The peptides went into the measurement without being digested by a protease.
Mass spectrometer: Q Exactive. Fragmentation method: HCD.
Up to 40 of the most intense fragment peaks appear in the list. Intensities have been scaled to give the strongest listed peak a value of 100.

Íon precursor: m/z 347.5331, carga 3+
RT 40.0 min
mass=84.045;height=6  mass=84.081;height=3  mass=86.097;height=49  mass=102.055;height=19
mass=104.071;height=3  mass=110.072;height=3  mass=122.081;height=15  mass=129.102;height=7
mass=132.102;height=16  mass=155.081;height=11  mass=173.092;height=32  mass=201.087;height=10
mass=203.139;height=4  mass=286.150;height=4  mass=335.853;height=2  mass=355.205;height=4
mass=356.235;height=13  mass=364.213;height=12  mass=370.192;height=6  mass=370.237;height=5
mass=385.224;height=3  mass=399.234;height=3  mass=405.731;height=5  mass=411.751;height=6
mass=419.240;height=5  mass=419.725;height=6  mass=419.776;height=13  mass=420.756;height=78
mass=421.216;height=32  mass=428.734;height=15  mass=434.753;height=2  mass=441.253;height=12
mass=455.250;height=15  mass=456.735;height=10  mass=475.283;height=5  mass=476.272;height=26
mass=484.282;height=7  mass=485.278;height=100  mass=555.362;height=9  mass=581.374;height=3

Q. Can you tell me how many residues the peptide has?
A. A total of 9 residues.

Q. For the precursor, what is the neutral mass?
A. The value is 1039.577 Da, the product of (m/z − 1.00728) and 3.

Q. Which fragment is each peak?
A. 84.045 is imm E-H2O; 86.097 is imm L/I; 102.055 is imm E; 132.102 is y1; 173.092 is a2; 201.087 is b2; 203.139 is y2; 286.150 is ER internal; 356.235 is y6^2; 370.192 is b6^2; 411.751 is y7-H2O^2; 420.756 is y7^2; 455.250 is b8^2; 476.272 is y8-H2O^2; 485.278 is y8^2; 555.362 is y5

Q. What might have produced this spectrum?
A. AEERPRVAL
How sure: high, 99%
Alternatives: none in contention